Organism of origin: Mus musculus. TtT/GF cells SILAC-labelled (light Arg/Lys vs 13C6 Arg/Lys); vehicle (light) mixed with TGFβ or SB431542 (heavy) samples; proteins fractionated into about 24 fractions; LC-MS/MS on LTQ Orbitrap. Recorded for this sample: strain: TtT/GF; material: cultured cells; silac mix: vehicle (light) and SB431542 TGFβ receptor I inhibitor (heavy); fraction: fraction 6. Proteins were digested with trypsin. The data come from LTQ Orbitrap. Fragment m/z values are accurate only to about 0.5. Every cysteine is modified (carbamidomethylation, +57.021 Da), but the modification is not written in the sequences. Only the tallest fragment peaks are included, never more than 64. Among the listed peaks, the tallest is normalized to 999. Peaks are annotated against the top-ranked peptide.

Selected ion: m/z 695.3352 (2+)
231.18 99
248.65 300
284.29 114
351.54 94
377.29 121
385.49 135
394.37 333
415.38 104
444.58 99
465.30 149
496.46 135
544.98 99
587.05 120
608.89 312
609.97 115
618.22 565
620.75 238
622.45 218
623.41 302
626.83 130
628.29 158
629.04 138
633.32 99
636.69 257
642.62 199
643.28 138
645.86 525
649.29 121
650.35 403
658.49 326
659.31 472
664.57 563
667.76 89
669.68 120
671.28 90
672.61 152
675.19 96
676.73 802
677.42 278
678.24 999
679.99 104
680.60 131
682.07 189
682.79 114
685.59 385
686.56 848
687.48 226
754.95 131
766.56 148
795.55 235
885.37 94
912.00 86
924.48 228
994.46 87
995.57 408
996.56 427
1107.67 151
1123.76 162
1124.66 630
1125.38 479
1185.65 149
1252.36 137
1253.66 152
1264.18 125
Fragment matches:
y4: 465.30
y6 +AQ: 664.57
y7 +M: 795.55
y8 +E: 924.48
y9 +A: 995.57
y10 +E: 1124.66
b3-H2O: 377.29
prec-H2O^2: 686.56
Matches:
1. HQEAEMAQNAVR[+6.0201], 0.99
Formula: C49[13C]6H90N20O20S | Precursor mass error: -0.3 ppm | Bonds covered: 6 of 11 | Protein: Catenin beta-1 (Ctnnb1, Q02248) | Taxon: Mus musculus | Precursor neutral mass: 1388.656 Da | Order not fixed by the main ion series: H1-Q2, A7-Q8, N9-R12